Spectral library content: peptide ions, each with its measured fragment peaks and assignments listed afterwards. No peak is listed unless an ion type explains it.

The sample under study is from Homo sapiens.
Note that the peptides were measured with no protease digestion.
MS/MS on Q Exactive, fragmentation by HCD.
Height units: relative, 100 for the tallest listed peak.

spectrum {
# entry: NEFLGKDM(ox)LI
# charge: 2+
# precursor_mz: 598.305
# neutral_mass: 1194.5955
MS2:
84.045[9%] immonium E-H2O
84.081[13%] immonium K-NH3
86.097[100%] immonium L/I
87.056[10%] a1
88.040[11%] immonium D
102.055[18%] immonium E
120.081[48%] immonium F
132.102[28%] y1
186.124[6%] int(GK)
216.098[42%] a2
226.082[21%] b2-H2O
244.093[59%] b2
245.186[6%] y2
263.070[5%] int(DM(ox))
374.134[5%] b3-NH3
376.152[6%] int(DM(ox)L)
391.161[43%] b3
448.185[5%] int(GKDM(ox))
504.247[5%] b4
533.276[5%] a5
561.268[14%] b5
628.366[9%] y6-CH4SO
674.357[10%] y6-H2O
692.364[41%] y6
741.451[6%] y7-CH4SO
805.450[29%] y7
888.524[9%] y8-CH4SO
951.425[11%] b8
952.526[28%] y8
}
Confidence: 0.99

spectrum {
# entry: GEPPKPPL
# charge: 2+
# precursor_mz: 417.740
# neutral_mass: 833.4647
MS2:
70.066[41%] immonium P
84.045[9%] immonium E-H2O
84.081[10%] immonium K-NH3
86.097[51%] immonium L/I
102.055[11%] immonium E
132.102[21%] y1
159.076[33%] a2
187.071[22%] b2
226.156[2%] int(PK)
229.154[2%] y2
276.181[3%] y5^2
323.207[5%] int(PPK)
324.707[100%] y6^2
326.207[29%] y3
454.301[3%] y4
551.357[15%] y5
648.407[36%] y6
}
Confidence: 0.99

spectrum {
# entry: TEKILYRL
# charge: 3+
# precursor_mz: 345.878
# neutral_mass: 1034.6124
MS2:
74.061[33%] a1
84.045[30%] immonium E-H2O
84.081[22%] immonium K-NH3
86.097[100%] immonium L/I
102.055[5%] immonium E
132.102[9%] y1
136.076[7%] immonium Y
203.104[7%] a2
288.203[9%] y2
353.218[7%] int(EKI-H2O)
371.229[6%] int(EKI)
403.268[8%] y6^2
451.266[62%] y3
454.266[8%] b4-H2O
458.784[12%] y7-H2O^2
467.789[5%] y7^2
472.277[10%] b4
564.350[43%] y4
677.434[27%] y5
}
Confidence: 0.99

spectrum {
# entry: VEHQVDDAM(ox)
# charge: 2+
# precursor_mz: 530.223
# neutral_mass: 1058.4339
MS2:
84.045[6%] immonium E-H2O
101.071[4%] immonium Q
102.055[6%] immonium E
110.072[19%] immonium H
166.053[100%] y1
173.092[12%] y2-CH4SO
201.123[4%] a2
229.118[4%] b2
237.090[18%] y2
266.124[7%] int(HQ)
267.108[5%] int(EH)
365.194[2%] int(HQV)
366.176[11%] b3
412.181[2%] b7^2
480.217[2%] int(HQVD)
494.237[16%] b4
498.225[15%] p-CH4SO^2
521.223[2%] p-H2O^2
565.309[2%] a5
593.304[11%] b5
708.326[8%] b6
767.331[4%] y7-CH4SO
805.347[4%] b7-H2O
823.354[19%] b7
866.404[4%] a8
876.380[2%] b8-H2O
877.374[4%] b8-NH3
894.396[23%] b8
}
Confidence: 0.99